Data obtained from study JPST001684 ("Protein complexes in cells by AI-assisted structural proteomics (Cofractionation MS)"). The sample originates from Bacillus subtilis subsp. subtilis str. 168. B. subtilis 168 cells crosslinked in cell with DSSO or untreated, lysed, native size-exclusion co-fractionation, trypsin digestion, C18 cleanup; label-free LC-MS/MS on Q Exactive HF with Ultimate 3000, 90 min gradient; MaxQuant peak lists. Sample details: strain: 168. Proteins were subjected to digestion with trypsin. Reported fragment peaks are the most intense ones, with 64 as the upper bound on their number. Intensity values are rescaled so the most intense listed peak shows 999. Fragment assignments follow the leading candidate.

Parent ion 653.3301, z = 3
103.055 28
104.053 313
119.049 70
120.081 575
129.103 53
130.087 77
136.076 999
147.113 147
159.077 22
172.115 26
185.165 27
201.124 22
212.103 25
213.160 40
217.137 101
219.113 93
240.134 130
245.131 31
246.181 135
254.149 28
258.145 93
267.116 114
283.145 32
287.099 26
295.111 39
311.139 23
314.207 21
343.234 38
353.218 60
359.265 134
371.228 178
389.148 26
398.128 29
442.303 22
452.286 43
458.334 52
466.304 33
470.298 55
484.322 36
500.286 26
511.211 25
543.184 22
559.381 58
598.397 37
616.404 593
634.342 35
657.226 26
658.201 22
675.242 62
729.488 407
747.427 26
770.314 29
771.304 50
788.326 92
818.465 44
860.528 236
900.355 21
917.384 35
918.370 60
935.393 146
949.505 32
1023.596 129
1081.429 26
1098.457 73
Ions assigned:
M immonium	104.053
F immonium	120.081
y1-H2O	129.103
y1-NH3	130.087
Y immonium	136.076
y1	147.113
internal GT	159.077
internal VL-CO	185.165
internal TV	201.124
internal VL	213.160
internal ML-CO	217.137
internal GTV-H2O	240.134
internal ML	245.131
y2	246.181
internal GTV	258.145
internal YM-CO	267.116
internal FY-CO	283.145
internal NGD	287.099
internal YM	295.111
internal FY	311.139
internal TVL	314.207
y3	359.265
internal LGTV	371.228
b4	389.148
y4	458.334
b6-NH3	543.184
y5	559.381
y6-H2O	598.397
y6	616.404
b7-H2O	657.226
b7	675.242
y7	729.488
b8-H2O	770.314
b8-NH3	771.304
b8	788.326
y8	860.528
b9-H2O	917.384
b9-NH3	918.370
b9	935.393
y9	1023.596
b10-NH3	1081.429
b10	1098.457
Proposed sequence: AGMENGDLFYMLGTVLVK
Chance of being right: 99%
Monoisotopic mass: 1956.9689 Da
Cleavages seen: 12 of 17
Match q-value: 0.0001